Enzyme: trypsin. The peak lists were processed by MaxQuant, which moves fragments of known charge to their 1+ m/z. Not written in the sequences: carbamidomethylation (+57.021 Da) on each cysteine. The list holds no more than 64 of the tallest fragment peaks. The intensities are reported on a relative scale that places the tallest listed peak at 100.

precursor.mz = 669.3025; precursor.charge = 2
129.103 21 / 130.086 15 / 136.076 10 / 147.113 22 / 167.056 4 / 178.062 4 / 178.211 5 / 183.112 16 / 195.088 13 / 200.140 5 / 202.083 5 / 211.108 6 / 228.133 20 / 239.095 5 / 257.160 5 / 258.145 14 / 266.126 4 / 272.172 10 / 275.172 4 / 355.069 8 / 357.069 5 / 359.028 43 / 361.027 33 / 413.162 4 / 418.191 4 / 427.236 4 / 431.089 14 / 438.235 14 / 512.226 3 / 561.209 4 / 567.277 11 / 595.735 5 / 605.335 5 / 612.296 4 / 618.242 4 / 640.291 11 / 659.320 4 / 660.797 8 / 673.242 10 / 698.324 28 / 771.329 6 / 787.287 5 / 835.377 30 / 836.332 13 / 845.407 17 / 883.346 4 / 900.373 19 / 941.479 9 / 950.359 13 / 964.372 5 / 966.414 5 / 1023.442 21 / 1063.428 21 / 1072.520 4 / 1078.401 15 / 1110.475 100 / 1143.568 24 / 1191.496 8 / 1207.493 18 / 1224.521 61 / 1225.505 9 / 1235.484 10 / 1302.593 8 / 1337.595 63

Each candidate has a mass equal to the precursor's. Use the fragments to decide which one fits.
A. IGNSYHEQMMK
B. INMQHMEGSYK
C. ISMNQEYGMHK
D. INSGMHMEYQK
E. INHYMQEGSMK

The peptide is INSGMHMEYQK (D). b and y ions matched to peaks: 4 for A, 5 for B, 3 for C, 18 for D and 5 for E.

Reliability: confident, 99%
Ion assignments: y1-18 (129.103), y1-17 (130.086), immonium Y (136.076), y1 (147.113), a2 (200.140), NS internal (202.083), b2-17 (211.108), b2 (228.133), y2-18 (257.160), y2-17 (258.145), y2 (275.172), SGMH internal (413.162), y6^2+ (418.191), y3 (438.235), y8^2+ (512.226), y4 (567.277), a6 (612.296), b6 (640.291), parent-17^2+ (660.797), y5 (698.324), b7 (771.329), y6 (835.377), b8-17 (883.346), b8 (900.373), y7 (966.414), y8 (1023.442), b9 (1063.428), y9 (1110.475), b10 (1191.496), y10-17 (1207.493), y10 (1224.521), parent (1337.595)